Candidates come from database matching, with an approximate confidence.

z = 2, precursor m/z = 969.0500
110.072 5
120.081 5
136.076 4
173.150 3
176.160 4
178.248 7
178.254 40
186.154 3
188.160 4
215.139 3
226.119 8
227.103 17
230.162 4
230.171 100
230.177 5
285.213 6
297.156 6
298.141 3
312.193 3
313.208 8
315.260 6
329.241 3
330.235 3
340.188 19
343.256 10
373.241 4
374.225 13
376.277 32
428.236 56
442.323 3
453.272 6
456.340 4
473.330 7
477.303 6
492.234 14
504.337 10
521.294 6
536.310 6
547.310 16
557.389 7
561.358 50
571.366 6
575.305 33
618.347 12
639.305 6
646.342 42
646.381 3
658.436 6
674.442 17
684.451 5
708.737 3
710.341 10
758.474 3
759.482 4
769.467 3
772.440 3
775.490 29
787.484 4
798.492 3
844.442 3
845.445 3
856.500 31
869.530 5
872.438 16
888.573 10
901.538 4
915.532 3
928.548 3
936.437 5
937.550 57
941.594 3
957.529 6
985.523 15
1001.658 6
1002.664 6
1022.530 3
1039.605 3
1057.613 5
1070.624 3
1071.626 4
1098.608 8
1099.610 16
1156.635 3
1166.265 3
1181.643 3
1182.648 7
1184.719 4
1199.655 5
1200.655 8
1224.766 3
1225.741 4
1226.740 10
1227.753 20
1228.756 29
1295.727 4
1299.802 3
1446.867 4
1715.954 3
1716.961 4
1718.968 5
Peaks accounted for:
y1	376.277
y2	504.337
y3	561.358
y4	674.442
y5	775.490
y6	888.573
y7	1001.658
y9	1227.753
b2	492.234
b3	639.305
b4	710.341
b6	936.437
y12-17^2	772.440
b2-64	428.236
b3-64	575.305
b4-64	646.342
b6-64	872.438
b7-64	985.523
b8-64	1098.608
b9-64	1199.655
APE internal	298.141
PEL internal	340.188
PELI internal	453.272
imm F	120.081
cleaved tag	230.171
y7 isotope	1002.664
y9 isotope	1228.756
Top candidate: (tmt)-M(ox)DFAPELITIGQK(tmt) [0.99]
Elemental formula: C82[13C]8H147N17[15N]2O25S
Theoretical neutral mass: 1936.0745 Da
Precursor error: +5.6 ppm
Intensity explained: 53%
Bond coverage: 10 of 12
Source protein: Gamma-glutamyl phosphate reductase (proA, B8FUB6)
Location: 1-13
Organism: Desulfitobacterium hafniense
Order taken from the database: M1-D2, P5-E6

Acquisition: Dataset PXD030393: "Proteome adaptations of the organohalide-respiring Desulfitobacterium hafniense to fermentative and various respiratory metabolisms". Material from Desulfitobacterium hafniense DCB-2 was analysed. Recorded for this sample: strain: DCB-2; material: cells; extract: OFF-Gel peptide fraction; fraction: 01. Proteins were subjected to digestion with trypsin. The fragmentation method was HCD, and the measurements were made on Orbitrap Fusion Lumos.